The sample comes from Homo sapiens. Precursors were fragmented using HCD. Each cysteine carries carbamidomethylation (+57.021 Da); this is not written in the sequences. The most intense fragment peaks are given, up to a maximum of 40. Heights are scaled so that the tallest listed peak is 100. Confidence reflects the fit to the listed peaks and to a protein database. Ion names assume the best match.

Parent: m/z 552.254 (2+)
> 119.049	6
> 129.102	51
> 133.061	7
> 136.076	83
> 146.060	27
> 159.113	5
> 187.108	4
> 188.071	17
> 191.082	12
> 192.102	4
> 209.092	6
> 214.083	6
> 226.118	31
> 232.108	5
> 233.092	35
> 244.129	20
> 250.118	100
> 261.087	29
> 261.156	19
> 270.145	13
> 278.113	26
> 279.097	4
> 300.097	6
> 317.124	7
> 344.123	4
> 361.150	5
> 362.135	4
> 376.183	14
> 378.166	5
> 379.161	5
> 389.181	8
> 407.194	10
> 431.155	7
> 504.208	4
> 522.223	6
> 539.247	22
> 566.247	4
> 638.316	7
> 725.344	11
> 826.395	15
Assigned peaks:
m/z 133.061: y1
m/z 261.156: y2
m/z 376.183: y3
m/z 539.247: y4
m/z 638.316: y5
m/z 725.344: y6
m/z 826.395: y7
m/z 278.113: b2
m/z 379.161: b3
m/z 244.129: y2-NH3
m/z 522.223: y4-NH3
m/z 261.087: b2-NH3
m/z 361.150: b3-H2O
m/z 362.135: b3-NH3
m/z 250.118: a2
m/z 159.113: internal-SV-CO
m/z 187.108: internal-SV
m/z 279.097: internal-YD
m/z 378.166: internal-VYD
m/z 407.194: internal-YDK
m/z 136.076: imm. Y
Candidate: NYTSVYDKN
Est. probability: 0.99
Chemical formula: C48H70N12O18
Intensity explained: 61%
Cleavages seen: 7 of 8
Measured neutral mass: 1102.493 Da